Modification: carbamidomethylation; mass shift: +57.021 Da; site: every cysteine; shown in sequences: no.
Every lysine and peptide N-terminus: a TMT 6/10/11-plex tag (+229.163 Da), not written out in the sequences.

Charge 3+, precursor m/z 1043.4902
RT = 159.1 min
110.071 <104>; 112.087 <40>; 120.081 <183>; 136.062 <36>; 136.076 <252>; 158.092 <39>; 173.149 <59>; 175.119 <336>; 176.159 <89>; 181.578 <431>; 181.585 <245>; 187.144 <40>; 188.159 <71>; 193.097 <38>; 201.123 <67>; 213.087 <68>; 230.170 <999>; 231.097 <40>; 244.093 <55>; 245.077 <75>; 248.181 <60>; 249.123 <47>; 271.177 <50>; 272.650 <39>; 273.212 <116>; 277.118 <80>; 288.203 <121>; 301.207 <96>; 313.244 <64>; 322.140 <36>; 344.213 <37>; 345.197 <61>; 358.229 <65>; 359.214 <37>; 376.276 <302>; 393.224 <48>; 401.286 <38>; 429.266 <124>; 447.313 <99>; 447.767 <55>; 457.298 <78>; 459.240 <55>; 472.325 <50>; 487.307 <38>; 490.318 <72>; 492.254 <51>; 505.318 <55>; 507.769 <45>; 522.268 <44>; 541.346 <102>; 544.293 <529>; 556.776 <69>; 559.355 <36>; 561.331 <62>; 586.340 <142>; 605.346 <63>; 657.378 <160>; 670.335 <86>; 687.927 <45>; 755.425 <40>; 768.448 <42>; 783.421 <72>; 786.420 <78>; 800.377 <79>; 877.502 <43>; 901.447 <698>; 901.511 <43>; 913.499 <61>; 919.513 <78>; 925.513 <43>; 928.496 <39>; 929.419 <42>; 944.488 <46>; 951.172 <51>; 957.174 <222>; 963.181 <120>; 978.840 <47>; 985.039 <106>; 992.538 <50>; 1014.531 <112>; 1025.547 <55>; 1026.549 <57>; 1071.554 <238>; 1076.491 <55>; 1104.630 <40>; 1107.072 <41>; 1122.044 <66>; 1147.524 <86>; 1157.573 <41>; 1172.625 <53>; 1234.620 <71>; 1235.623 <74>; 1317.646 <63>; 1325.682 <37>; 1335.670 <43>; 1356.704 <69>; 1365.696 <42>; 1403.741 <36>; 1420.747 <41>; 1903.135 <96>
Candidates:
1. AQDIEDIGYTIM(+15.99)S(+79.97)ELNS(+79.97)QRSAILR - leaning
2. AQDIEDIGYT(+79.97)IM(+15.99)SELNS(+79.97)QRSAILR - doubtful
3. AQDIEDIGYTIM(+15.99)SELNS(+79.97)QRS(+79.97)AILR - doubtful
The peaks do not settle the modification site.
Protein match: Vesicle transport v-SNARE protein, putative (PF3D7_0314100.1, A0A143ZX23) | Species: Plasmodium falciparum
Annotated peaks under the best match:
ion	m/z
y1	175.119
y2	288.203
y3	401.286
y4	472.325
y5	559.355
y6++	358.229
b1	301.207
b2	429.266
b3	544.293
b4	657.378
b5	786.420
b6	901.447
b7	1014.531
b8	1071.554
b9	1234.620
b10	1335.670
y1-NH3	158.092
y2-NH3	271.177
y5-H2O	541.346
b10-H2O	1317.646
a1	273.212
internal GYT	322.140
Imm-R-NH3	112.087
Imm-Y	136.076
tag ion	230.170
b9 isotope	1235.623

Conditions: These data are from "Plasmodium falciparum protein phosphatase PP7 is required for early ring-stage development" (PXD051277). Biological source: Plasmodium falciparum 3D7. The study examines the role of the calcium-dependent phosphatase PP7 in asexual blood-stage Plasmodium falciparum using a rapamycin-inducible DiCre gene disruption line. Schizonts from vehicle (DMSO) and rapamycin-treated PP7-HA:loxP parasites (five replicates each) were pooled into one TMT10plex set for phosphoproteomics, so each run mixes both conditions. Sample details: strain: 3D7 DiCre PP7-HA:loxP; material: schizonts (saponin-lysed parasite pellet); medium: RPMI 1640 with Albumax II in human erythrocytes; extract: SMOAC phosphopeptide enrichment, basic reversed-phase fractionation; tmt channels: vehicle (DMSO) vs rapamycin-induced PP7 disruption, 5 each; fraction: fraction 4. Digestion protease: trypsin. Mass spectrometer: Orbitrap Eclipse. Fragmentation method: HCD.